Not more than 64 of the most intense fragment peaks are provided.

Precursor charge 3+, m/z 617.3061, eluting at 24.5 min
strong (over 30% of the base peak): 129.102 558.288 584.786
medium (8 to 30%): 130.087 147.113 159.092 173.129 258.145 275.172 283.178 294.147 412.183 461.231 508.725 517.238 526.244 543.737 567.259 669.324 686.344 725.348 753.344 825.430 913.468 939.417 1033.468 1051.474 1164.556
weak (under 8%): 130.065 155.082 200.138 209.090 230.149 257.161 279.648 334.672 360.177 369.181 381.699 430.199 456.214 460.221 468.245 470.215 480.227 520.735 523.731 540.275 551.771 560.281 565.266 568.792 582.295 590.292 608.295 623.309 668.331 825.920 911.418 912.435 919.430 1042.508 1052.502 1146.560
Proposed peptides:
#1 EDKIHNAENIQPGEQK: secure
Mods: none
Chemical formula: C77H124N24O29
Precursor mass error: -0.1 ppm
Share of listed intensity explained: 57%
Bond coverage: 10 of 15
Species: Mus musculus
Identified fragments:
129.10  y1-H2O
130.09  y1-NH3
147.11  y1
155.08  int. PG
257.16  y2-H2O
258.15  y2-NH3
275.17  y2
279.65  y5^2+
334.67  y6-H2O^2+
360.18  b6-H2O^2+
369.18  b6^2+
412.18  int. QPGE
460.22  b8-H2O^2+
461.23  y4
468.25  b4-H2O
517.24  b9-H2O^2+
526.24  b9^2+
540.28  y5-H2O
558.29  y5
623.31  b5
668.33  y6-H2O
669.32  y6-NH3
686.34  y6
913.47  y8
919.43  b8-H2O
1033.47  b9-H2O
1042.51  y9
1051.47  b9
1146.56  b10-H2O
1164.56  b10
Likely interfering peptide: RGESHWWM(+15.99)K (2+), giving y2 294.15, y3 480.23, b5 567.26, b6 753.34, b7 939.42

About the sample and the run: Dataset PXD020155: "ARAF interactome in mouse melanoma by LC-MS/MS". Organism(s): Mus musculus. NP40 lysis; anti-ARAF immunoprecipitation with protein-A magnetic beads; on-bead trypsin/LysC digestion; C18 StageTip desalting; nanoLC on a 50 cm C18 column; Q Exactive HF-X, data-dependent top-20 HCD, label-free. Experimental condition: strain: NRAS-mutated mouse melanoma cells; material: cultured melanoma cells; medium: HAM F-12 with 10% fetal bovine serum; extract: anti-ARAF immunoprecipitation, on-bead tryptic digest. Cleaved with trypsin. The peptide ions were fragmented by HCD; the mass spectrometer was Q Exactive HF-X.